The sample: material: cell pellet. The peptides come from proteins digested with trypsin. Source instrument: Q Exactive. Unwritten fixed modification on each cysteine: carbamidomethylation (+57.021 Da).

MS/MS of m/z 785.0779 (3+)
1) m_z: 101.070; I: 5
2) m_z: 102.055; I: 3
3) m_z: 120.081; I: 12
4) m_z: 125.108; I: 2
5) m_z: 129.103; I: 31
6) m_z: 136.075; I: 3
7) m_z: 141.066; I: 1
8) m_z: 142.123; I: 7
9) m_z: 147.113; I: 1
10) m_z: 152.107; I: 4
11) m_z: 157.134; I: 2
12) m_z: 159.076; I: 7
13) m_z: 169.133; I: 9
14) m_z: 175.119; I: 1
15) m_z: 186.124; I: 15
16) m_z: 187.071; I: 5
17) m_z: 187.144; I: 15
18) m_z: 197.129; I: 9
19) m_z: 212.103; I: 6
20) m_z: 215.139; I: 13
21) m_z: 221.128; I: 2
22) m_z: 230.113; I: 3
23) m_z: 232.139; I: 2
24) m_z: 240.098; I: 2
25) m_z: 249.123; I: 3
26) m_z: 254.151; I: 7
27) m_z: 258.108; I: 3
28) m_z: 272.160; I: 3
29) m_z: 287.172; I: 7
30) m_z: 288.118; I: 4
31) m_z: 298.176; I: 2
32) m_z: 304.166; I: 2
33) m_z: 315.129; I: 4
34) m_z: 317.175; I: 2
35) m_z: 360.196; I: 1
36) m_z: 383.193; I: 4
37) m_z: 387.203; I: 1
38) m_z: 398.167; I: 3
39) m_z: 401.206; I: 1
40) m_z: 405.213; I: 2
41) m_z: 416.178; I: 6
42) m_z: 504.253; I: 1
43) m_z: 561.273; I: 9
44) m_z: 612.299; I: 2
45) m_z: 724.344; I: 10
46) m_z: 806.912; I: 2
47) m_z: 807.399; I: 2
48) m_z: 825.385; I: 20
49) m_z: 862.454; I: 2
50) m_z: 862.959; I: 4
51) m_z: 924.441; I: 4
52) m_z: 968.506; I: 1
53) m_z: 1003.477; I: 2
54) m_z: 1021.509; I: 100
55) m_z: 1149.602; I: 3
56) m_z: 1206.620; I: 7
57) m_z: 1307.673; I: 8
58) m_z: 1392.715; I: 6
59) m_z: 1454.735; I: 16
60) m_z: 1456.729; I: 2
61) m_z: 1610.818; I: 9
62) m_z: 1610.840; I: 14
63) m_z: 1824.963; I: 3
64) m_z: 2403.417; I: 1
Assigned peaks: y1 +R (175.119), y2 +G (232.139), y3 +Q (360.196), y5 +GS (504.253), y6 +G (561.273), y7 +Y (724.344), y8 +T (825.385), y9 +V (924.441), y10 +P (1021.509), y11 +K (1149.602), y12 +G (1206.620), y13 +T (1307.673), y14 +F (1454.735), y16 +GV (1610.818), y17++ +I (862.454), y18 +T (1824.963), b2 +LT (215.139), b3 +G (272.160), b4 +E (401.206), y19-NH3++ (968.506), b2-H2O (197.129), b3-H2O (254.151), b4-H2O (383.193), b6-H2O (612.299), a2 (187.144), internal TG-H2O (141.066), internal TG (159.076), internal GK (186.124), internal GE (187.071), internal QT-H2O (212.103), internal FT-CO (221.128), internal QT (230.113), internal EQ-H2O (240.098), internal FT (249.123), internal EQ (258.108), internal TGK (287.172), internal TGE (288.118), internal PVT (298.176), internal GVF (304.166), internal GEQ (315.129), internal GVFT (405.213), internal TGEQ (416.178), Q immonium (101.070), E immonium (102.055), F immonium (120.081), Y immonium (136.075)
Possible peptides:
  LTGEQTIGVFTGKPVTYGGSQGR (99%)
Molecular formula: C103H165N29O34
Calculated monoisotopic mass: 2352.2074 Da
Mass error: +1.9 ppm
Cleavages seen: 19 of 22
Observed mass: 2352.212 Da
Stretches of unproven order: L1-T2, G8-V9, G19-S20